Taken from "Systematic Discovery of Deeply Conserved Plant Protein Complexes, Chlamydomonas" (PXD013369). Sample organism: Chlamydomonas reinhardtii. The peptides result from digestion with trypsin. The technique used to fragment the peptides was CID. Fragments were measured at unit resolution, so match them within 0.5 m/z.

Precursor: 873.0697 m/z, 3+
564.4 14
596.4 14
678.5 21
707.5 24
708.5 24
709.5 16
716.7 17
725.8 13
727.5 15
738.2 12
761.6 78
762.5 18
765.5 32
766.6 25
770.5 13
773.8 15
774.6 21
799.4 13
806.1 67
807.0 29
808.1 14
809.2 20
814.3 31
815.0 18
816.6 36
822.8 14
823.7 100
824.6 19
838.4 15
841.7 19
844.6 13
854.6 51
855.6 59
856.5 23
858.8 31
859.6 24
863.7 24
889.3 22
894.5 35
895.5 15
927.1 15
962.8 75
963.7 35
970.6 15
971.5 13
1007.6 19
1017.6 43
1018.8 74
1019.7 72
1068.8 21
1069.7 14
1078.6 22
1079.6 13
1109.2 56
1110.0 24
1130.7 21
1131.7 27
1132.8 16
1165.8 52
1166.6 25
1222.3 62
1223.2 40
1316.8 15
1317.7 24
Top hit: NQGGC(cam)GSC(cam)WAFAATAALESNYLIR, 0.90
Modified residues: carbamidomethylation on C5 and carbamidomethylation on C8 | Calculated monoisotopic mass: 2616.1849 Da | Mass error: +0.9 ppm | Intensity explained: 28% | Cleavages seen: 9 of 23 | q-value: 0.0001 | Taxon: Chlamydomonas reinhardtii | Observed mass: 2616.187 Da
Fragment annotation:
| m/z | ion |
|---|---|
| 564.4 | y4 |
| 678.5 | y5 |
| 761.6 | b15-H2O^2+ or y14-H2O^2+ |
| 765.5 | y6 |
| 770.5 | y14^2+ or b15^2+ |
| 806.1 | y15^2+ or b16^2+ |
| 894.5 | y7 |
| 895.5 | y7 iso1 |
| 927.1 | b18^2+ |
| 1007.6 | y8 |
| 1078.6 | y9 |
| 1079.6 | y9 iso1 |
| 1109.2 | b21^2+ |
| 1165.8 | b22^2+ |
| 1222.3 | b23^2+ |